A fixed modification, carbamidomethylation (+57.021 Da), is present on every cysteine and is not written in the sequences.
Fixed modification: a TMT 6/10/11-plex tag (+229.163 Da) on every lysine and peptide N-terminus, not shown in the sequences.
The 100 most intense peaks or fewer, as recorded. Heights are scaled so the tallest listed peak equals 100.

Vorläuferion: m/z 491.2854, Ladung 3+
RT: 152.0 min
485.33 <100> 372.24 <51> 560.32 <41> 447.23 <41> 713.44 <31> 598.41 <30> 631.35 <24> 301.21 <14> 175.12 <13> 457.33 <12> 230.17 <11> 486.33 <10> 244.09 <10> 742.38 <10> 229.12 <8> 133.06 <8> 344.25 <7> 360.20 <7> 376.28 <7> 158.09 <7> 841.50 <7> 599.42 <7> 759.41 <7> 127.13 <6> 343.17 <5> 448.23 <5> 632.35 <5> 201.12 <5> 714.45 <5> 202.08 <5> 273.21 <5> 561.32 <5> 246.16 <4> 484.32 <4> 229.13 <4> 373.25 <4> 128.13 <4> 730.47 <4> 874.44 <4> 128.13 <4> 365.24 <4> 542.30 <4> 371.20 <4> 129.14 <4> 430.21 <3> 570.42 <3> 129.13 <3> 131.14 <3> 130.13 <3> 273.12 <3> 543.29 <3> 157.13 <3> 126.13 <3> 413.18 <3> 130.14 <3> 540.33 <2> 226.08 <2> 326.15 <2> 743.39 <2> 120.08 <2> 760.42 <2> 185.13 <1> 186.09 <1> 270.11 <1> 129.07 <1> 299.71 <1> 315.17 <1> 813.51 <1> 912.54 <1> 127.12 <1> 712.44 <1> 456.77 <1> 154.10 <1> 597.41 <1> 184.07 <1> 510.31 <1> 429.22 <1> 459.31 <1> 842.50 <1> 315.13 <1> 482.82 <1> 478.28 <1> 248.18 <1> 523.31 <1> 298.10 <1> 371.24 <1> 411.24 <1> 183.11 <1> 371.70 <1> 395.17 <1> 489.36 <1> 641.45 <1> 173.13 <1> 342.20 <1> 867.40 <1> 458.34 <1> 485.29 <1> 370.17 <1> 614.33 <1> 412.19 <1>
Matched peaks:
| m/z | ion |
|---|---|
| 175.12 | y1 +R |
| 246.16 | y2 +A |
| 360.20 | y3 +N |
| 447.23 | y4 +S |
| 560.32 | y5 +L |
| 631.35 | y6 +A |
| 759.41 | y7 +Q |
| 874.44 | y8 +D |
| 301.21 | b1 +A |
| 372.24 | b2 +A |
| 485.33 | b3 +L |
| 598.41 | b4 +L |
| 713.44 | b5 +D |
| 841.50 | b6 +Q |
| 912.54 | b7 +A |
| 158.09 | y1-NH3 |
| 229.13 | y2-NH3 |
| 343.17 | y3-NH3 |
| 429.22 | y4-H2O |
| 430.21 | y4-NH3 |
| 542.30 | y5-H2O |
| 543.29 | y5-NH3 |
| 614.33 | y6-NH3 |
| 742.38 | y7-NH3 |
| 371.20 | y7-H2O²⁺ |
| 273.21 | a1 |
| 344.25 | a2 |
| 457.33 | a3 |
| 570.42 | a4 |
| 813.51 | a6 |
| 157.13 | AL-CO internal |
| 173.13 | LS-CO internal |
| 183.11 | LS-H2O internal |
| 184.07 | SN-H2O internal |
| 185.13 | AL internal |
| 186.09 | NA internal |
| 201.12 | LS internal |
| 202.08 | SN internal |
| 229.12 | LD internal |
| 244.09 | DQ internal |
| 273.12 | SNA internal |
| 315.13 | DQA internal |
| 315.17 | LSN internal |
| 342.20 | LLD internal |
| 230.17 | whole tag |
| 126.13 | tag reporter |
| 127.12 | tag reporter |
| 127.13 | tag reporter |
| 128.13 | tag reporter |
| 128.13 | tag reporter |
| 129.13 | tag reporter |
| 129.14 | tag reporter |
| 130.13 | tag reporter |
| 130.14 | tag reporter |
| 131.14 | tag reporter |
| 371.70 | y7-H2O²⁺ 13C |
| 373.25 | b2 13C |
| 448.23 | y4 13C |
| 458.34 | a3 13C |
| 486.33 | b3 13C |
| 561.32 | y5 13C |
| 599.42 | b4 13C |
| 632.35 | y6 13C |
| 714.45 | b5 13C |
| 743.39 | y7-NH3 13C |
| 760.42 | y7 13C |
| 842.50 | b6 13C |
Hits: {"AALLDQALSNAR": "99%"}
Elemental formula: C60[13C]4H111N18[15N]O20
Calculated monoisotopic mass: 1470.8357 Da
Error: -0.9 ppm
Intensity explained: 90%
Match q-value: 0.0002

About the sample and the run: This one is from Homo sapiens. Sample details: material: lung tissue; clinical group: never-smoker lung adenocarcinoma without EGFR or ALK alteration; extract: tryptic peptides, high-pH reversed-phase fraction, global proteome; fraction: 13. The digest was prepared with trypsin. Acquisition details: instrument Q Exactive, fragmentation HCD.